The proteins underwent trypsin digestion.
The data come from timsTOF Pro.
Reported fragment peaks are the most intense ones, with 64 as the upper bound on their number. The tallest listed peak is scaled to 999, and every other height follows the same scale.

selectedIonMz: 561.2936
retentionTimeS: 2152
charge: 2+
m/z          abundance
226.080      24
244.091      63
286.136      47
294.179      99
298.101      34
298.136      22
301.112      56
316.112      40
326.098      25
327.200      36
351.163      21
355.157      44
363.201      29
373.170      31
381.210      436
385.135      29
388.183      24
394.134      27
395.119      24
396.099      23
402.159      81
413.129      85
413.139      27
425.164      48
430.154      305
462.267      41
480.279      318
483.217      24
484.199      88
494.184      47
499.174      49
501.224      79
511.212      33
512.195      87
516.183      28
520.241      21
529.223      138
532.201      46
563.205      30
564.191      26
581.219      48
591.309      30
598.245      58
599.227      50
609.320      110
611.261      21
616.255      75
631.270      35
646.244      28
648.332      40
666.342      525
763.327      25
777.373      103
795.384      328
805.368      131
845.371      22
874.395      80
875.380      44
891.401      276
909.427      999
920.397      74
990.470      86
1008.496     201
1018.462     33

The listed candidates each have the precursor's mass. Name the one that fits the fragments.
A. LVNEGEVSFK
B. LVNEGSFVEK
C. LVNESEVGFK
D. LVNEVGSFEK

A fits best. Counting the matched b and y ions gives 9 for A, 6 for B, 6 for C and 5 for D.

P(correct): 99%
Assigned peaks: 226.080: internal-NE-H2O, 244.091: internal-NE, 286.136: internal-GEV, 294.179: y2+, 298.101: internal-EGE-H2O, 301.112: internal-NEG, 316.112: internal-EGE, 327.200: b3+, 363.201: y3-H2O+, 373.170: internal-GEVS, 381.210: y3+, 430.154: internal-NEGE, 462.267: y4-H2O+, 480.279: y4+, 591.309: y5-H2O+, 609.320: y5+, 648.332: y6-H2O+, 666.342: y6+, 777.373: y7-H2O+, 795.384: y7+, 909.427: y8+, 1008.496: y9+